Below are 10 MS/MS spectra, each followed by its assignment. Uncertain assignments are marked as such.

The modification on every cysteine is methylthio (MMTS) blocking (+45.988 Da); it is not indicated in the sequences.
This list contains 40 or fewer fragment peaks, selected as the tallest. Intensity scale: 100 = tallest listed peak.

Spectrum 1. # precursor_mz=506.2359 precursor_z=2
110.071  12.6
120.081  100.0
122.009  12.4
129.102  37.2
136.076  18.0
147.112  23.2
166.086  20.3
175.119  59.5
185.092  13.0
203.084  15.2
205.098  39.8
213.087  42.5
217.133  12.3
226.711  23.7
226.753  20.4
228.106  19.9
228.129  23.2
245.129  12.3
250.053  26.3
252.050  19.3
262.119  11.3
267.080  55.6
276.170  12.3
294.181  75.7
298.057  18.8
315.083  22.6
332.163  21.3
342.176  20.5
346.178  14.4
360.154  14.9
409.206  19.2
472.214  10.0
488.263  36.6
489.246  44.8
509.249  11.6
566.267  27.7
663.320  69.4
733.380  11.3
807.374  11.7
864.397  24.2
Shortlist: {"FGGSPGYGGGR": "99%"}
Theoretical neutral mass: 1010.4570 Da | Measured neutral mass: 1010.457 Da
Peak assignments:
120.081 imm. F
136.076 imm. Y
175.119 y1
205.098 b2
262.119 b3
332.163 y7 2+
509.249 y5
566.267 y6
663.320 y7
807.374 y9
864.397 y10

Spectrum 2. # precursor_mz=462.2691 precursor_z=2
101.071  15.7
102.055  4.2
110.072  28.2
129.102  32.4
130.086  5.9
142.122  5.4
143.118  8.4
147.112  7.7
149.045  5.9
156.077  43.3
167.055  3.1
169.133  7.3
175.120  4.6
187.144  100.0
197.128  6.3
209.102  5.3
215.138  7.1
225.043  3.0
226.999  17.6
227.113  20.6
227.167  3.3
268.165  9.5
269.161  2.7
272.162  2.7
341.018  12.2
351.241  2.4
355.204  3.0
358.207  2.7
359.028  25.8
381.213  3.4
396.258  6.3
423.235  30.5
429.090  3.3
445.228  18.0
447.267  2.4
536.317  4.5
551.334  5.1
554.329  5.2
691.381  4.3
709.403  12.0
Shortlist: {"TIGTKPVAH": "99%"}
Theoretical neutral mass: 922.5236 Da | Measured neutral mass: 922.524 Da
Peak assignments:
110.072 imm. H
156.077 y1
187.144 a2
197.128 b2-H2O
209.102 y2-H2O
215.138 b2
227.113 y2
268.165 int PVA
272.162 b3
355.204 y7 2+
396.258 int KPVA
423.235 y4
551.334 y5
691.381 y7-H2O
709.403 y7

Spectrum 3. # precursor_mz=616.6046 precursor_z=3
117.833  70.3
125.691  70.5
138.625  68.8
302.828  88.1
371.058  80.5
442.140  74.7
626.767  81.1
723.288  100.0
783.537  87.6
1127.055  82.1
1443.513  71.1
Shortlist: no peptide assigned
Measured neutral mass: 1846.792 Da

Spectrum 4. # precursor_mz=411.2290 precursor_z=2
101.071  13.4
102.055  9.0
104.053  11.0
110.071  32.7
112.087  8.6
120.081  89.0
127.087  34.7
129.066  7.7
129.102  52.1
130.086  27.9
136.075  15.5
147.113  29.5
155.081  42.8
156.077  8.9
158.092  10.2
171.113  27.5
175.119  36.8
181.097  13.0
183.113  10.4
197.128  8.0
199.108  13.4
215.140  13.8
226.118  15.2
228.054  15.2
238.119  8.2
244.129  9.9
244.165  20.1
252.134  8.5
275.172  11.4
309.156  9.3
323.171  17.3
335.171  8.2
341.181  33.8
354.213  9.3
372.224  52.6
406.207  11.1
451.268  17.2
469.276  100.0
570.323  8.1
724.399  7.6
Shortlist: {"PGPTPPGAK": "99%"}
Theoretical neutral mass: 820.4443 Da | Measured neutral mass: 820.443 Da
Peak assignments:
127.087 a2
129.102 y1-H2O
130.086 y1-NH3
147.113 y1
155.081 b2
226.118 int PGA
252.134 b3
275.172 y3
323.171 int PPGA
335.171 b4-H2O
354.213 y4-H2O
372.224 y4
469.276 y5
570.323 y6
724.399 y8

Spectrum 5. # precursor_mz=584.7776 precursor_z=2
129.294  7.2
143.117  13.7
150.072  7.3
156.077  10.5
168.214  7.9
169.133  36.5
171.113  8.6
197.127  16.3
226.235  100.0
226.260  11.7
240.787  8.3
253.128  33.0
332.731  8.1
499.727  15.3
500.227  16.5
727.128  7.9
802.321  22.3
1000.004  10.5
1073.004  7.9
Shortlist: {"GLPVTCEVAPH": "90%"}
Theoretical neutral mass: 1167.5417 Da | Measured neutral mass: 1167.541 Da
Peak assignments:
143.117 a2
156.077 y1
171.113 b2
253.128 y2
499.727 y9 2+
500.227 y9 2+ 13C
802.321 y7

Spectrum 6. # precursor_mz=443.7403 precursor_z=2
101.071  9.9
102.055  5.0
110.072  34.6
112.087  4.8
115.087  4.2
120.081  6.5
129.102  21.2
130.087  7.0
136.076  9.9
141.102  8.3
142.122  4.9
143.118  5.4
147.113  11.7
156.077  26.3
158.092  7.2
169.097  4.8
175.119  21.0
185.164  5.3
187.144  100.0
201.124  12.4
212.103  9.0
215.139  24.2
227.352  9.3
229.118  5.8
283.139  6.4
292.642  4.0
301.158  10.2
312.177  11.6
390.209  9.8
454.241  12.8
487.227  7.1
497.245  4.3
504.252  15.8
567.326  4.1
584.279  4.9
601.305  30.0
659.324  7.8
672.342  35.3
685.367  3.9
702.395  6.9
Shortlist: {"TIAPNAGSR": "99%"}
Theoretical neutral mass: 885.4668 Da | Measured neutral mass: 885.466 Da
Peak assignments:
112.087 imm. R-NH3
141.102 int AP-CO
158.092 y1-NH3
169.097 int AP
175.119 y1
187.144 a2
212.103 int PN
215.139 b2
283.139 int APN
292.642 y6-NH3 2+
301.158 y6 2+
390.209 y4
487.227 y5-NH3
504.252 y5
584.279 y6-NH3
601.305 y6
672.342 y7

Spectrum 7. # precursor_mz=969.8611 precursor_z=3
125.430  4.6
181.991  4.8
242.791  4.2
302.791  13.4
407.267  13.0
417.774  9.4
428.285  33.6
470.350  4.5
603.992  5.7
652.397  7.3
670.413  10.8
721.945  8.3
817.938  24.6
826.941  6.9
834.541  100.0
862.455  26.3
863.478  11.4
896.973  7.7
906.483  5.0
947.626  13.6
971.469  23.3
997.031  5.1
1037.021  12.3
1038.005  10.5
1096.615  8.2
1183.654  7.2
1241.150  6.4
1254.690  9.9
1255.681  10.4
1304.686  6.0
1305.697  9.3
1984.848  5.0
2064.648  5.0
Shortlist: {"LIAALSTPSQQVQESVASCLPPLVPAIK selected as M+1": "90%"}
Theoretical neutral mass: 2905.5657 Da | Measured neutral mass: 2906.561 Da (M+1 peak)
Peak assignments:
407.267 int PPLV
417.774 y8 2+
428.285 y4
652.397 b7-H2O
670.413 b7
834.541 y8
947.626 y9
1096.615 y10
1183.654 y11
1254.690 y12

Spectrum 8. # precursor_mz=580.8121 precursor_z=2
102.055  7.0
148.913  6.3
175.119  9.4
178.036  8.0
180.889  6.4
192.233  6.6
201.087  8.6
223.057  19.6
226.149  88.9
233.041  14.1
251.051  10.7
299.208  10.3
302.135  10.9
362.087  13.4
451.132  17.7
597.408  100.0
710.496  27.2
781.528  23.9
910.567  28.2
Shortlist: {"CTEALPLLVR": "99%"}
Theoretical neutral mass: 1159.6093 Da | Measured neutral mass: 1159.610 Da
Peak assignments:
102.055 imm. E
175.119 y1
201.087 int EA
223.057 a2
233.041 b2-H2O
251.051 b2
299.208 y5 2+
302.135 int TEA
362.087 b3-H2O
451.132 b4
597.408 y5
710.496 y6
781.528 y7
910.567 y8

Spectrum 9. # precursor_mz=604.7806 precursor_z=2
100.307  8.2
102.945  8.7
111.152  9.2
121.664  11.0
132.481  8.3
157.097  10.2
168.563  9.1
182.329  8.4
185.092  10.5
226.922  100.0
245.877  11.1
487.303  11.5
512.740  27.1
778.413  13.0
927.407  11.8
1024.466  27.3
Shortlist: {"PSPCYQLAQR": "90%"}
Theoretical neutral mass: 1207.5478 Da | Measured neutral mass: 1207.547 Da
Peak assignments:
157.097 a2
185.092 b2
487.303 y4
512.740 y8 2+
778.413 y6
927.407 y7
1024.466 y8

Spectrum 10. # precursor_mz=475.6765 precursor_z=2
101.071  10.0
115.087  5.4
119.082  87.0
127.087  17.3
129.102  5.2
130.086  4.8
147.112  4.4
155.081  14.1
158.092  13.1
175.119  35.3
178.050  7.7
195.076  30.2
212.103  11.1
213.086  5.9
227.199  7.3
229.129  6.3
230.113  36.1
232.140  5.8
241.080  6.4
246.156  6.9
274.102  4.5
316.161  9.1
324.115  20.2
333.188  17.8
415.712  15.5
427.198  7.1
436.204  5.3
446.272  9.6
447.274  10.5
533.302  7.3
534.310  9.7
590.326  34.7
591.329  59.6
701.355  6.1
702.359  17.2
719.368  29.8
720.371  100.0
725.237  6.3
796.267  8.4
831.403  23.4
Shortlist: {"GPAGN(+0.98)NDCR": "50%", "GPAGNN(+0.98)DCR": "45%"}
Positional isomers that this scan does not fully resolve.
Measured neutral mass: 949.338 Da
Peak assignments, assuming the first:
127.087 a2
155.081 b2
158.092 y1-NH3
175.119 y1
324.115 y2
725.237 y6
796.267 y7

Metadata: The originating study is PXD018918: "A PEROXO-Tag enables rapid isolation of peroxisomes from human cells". This sample is of Homo sapiens origin. Proteolysis was carried out with trypsin. Instrument = Q Exactive HF-X.